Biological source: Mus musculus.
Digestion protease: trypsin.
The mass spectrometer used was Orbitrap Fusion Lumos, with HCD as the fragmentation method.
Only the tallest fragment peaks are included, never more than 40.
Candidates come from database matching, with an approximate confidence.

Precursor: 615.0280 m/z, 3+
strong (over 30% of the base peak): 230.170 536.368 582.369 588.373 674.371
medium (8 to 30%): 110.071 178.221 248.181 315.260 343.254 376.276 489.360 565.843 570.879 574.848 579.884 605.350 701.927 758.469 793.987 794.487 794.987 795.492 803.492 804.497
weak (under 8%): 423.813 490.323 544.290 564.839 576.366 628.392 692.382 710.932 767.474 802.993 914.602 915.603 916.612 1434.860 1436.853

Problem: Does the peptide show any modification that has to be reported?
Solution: Yes, specifically a TMT 6/10/11-plex tag on the N-terminus, phosphorylation on S4, a TMT 6/10/11-plex tag on K7 and a TMT 6/10/11-plex tag on K9.

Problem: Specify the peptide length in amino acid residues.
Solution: Residue count: 9.

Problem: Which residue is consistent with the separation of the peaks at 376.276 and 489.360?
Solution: The difference is 113.084, which corresponds to leucine or isoleucine (L/I), residue mass 113.084.

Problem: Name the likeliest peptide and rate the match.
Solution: (+229.16)-LFDS(+79.97)PQK(+229.16)LK(+229.16) (secure, 99%)

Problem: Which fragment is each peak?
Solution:
230.170	tag ion
315.260	a1
343.254	b1
376.276	y1
423.813	y3++
489.360	y2
490.323	b2
536.368	y5++
570.879	y6-H3PO4++
582.369	prec-H3PO4+++
605.350	b3
628.392	y7-H3PO4++
674.371	b4-H3PO4
701.927	y8-H3PO4++

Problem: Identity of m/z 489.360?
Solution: That peak, m/z 489.360, is y2: the last 2 residues (LK), charge 1+.